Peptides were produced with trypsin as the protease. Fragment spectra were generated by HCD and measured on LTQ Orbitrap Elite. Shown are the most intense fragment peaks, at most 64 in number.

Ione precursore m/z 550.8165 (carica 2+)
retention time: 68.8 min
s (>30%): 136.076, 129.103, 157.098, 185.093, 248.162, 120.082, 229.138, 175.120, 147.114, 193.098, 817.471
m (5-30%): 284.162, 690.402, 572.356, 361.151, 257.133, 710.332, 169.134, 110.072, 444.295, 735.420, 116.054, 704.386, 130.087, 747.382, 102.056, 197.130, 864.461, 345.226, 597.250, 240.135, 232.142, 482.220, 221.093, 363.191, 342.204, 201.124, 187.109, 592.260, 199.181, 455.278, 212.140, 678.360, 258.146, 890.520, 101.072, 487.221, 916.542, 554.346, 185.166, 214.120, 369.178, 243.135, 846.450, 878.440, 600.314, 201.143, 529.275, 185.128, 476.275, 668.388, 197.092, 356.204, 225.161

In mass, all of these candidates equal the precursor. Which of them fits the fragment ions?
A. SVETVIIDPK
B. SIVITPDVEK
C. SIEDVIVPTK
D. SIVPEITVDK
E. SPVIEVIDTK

Answer: E, SPVIEVIDTK. Ion types: b and y; matched: 2 for A, 2 for B, 3 for C, 3 for D and 9 for E.

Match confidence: 0.99
Annotated peaks: y(1)-H2O (129.103), a(2) (157.098), b(2) (185.093), y(2) (248.162), y(1) (147.114), y(7) (817.471), b(3) (284.162), y(6) (704.386), y(1)-NH3 (130.087), imm(E) (102.056), y(3) (363.191), internal VIE (342.204), y(8) (916.542), y(4) (476.275)